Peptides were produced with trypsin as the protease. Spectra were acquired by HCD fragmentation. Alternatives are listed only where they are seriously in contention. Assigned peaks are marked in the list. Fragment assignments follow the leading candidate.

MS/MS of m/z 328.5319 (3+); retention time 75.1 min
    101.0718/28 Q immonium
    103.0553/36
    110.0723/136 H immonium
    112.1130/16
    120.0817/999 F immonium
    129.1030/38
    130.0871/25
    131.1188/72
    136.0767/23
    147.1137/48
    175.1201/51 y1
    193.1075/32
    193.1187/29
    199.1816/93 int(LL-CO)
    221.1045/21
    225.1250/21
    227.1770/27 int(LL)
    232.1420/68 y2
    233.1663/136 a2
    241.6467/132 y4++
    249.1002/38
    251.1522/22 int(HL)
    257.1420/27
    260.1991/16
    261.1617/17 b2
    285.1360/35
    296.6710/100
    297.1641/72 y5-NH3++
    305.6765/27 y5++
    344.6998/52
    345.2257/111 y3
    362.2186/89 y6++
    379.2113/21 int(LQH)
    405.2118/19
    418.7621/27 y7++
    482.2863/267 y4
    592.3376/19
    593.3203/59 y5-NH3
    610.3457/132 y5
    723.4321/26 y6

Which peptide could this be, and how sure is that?
FLLQHLGR (almost certain, 99%)

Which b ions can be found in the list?
b2.

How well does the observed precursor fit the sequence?
The m/z should be 328.5310 in theory, so the error is +2.7 ppm.